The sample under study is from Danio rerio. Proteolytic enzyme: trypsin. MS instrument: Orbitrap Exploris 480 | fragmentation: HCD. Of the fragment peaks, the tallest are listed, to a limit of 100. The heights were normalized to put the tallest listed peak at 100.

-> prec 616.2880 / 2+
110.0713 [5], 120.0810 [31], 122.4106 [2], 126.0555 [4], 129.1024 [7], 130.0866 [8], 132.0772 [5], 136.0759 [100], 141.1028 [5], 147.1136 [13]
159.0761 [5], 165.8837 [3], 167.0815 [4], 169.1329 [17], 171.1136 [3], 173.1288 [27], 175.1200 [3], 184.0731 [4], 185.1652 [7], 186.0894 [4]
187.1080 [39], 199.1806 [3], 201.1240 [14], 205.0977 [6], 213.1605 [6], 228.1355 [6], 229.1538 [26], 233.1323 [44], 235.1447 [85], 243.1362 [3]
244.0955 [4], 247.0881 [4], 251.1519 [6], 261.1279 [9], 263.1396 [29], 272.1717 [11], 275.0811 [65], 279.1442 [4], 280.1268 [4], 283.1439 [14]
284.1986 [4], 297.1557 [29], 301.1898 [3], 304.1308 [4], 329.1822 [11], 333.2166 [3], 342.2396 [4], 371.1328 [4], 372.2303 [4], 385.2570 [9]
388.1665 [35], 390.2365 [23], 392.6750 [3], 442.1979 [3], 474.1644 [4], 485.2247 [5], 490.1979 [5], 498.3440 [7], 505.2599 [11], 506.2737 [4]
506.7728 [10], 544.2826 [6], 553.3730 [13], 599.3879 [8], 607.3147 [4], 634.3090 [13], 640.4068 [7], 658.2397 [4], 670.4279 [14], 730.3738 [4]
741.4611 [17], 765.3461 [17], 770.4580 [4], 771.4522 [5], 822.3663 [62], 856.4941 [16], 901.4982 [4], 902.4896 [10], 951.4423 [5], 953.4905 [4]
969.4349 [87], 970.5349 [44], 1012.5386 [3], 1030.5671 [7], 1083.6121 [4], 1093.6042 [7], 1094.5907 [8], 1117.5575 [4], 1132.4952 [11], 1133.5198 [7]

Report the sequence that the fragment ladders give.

With a charge of 2+, the precursor at m/z 616.2880 amounts to 1230.561 Da as a neutral molecule.

y fragments, read from the C-terminus, starting with one water and one proton (19.018):
y1 147.1136: +128.0958 = K
y3 333.2166: +186.1030 = possibly S + V (order not shown)
y4 390.2365: +57.0199 = G
y5 505.2599: +115.0234 = D
y6 634.3090: +129.0491 = E
y7 765.3461: +131.0371 = M
y8 822.3663: +57.0202 = G
y9 969.4349: +147.0686 = F
y10 1132.4952: +163.0603 = Y
Difference between MH+ and the last y ion: 99.07 = V

These steps get as far as VYFGMEDG[186.1030]K, leaving the gaps open.

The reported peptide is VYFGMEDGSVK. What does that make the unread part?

- SV: calculated 186.100, observed 186.1030
The whole peptide comes to 1230.559 Da, against 1230.561 measured.

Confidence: 0.99
Ions assigned: Y immonium 136.0759, y_9 969.4349, a_2 235.1447, y_8 822.3663, SV internal 187.1080, F immonium 120.0810, b_2 263.1396, y_2-NH3 229.1538, y_4 390.2365, y_7 765.3461, y_6 634.3090, y_1 147.1136, y_5 505.2599, y_10 1132.4952, y_1-NH3 130.0866, y_1-H2O 129.1024, FG internal 205.0977, y_9²⁺ 485.2247, y_9-H2O 951.4423, y_4-H2O 372.2303, y_3 333.2166